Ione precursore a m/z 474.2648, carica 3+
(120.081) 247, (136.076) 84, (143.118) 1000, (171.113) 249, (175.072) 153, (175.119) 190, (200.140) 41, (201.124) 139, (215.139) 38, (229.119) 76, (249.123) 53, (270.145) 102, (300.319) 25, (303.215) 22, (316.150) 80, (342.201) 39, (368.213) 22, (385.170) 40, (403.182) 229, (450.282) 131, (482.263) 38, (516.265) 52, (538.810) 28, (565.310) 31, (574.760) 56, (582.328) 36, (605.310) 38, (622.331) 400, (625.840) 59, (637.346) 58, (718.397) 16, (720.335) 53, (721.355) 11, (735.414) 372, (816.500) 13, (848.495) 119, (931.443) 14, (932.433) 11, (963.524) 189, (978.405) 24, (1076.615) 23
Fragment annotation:
m/z 175.119: y1 +R
m/z 303.215: y2 +K
m/z 450.282: y3 +F
m/z 565.310: y4 +D
m/z 622.331: y5 +G
m/z 735.414: y6 +L
m/z 368.213: y6++
m/z 848.495: y7 +I
m/z 963.524: y8 +D
m/z 482.263: y8++
m/z 1076.615: y9 +L
m/z 538.810: y9++
m/z 582.328: y10++ +S
m/z 625.840: y11++ +S
m/z 171.113: b2 +AV
m/z 605.310: y5-NH3
m/z 718.397: y6-NH3
m/z 143.118: a2
m/z 175.072: internal-SS
m/z 201.124: internal-SL
m/z 229.119: internal-LD
m/z 316.150: internal-SLD
m/z 342.201: internal-LDI
m/z 403.182: internal-SSLD
m/z 120.081: Imm-F
Top candidate: AVSSLDILGDFKR (99%)
Mods: none
Molecular formula: C63H105N17O20
Calculated mass: 1419.7722 Da
Precursor mass error: +0.3 ppm
Explained intensity: 85%
Neutral mass: 1419.773 Da
Order not fixed by the main ion series: A1-V2

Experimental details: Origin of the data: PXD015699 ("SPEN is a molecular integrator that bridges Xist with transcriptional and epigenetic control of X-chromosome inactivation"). The sample was prepared from Mus musculus. The sample: material: nuclear extract; extract: GFP-trap immunoprecipitate. Proteins were subjected to digestion with trypsin. The peptide ions were fragmented by HCD; the mass spectrometer was Q Exactive HF-X.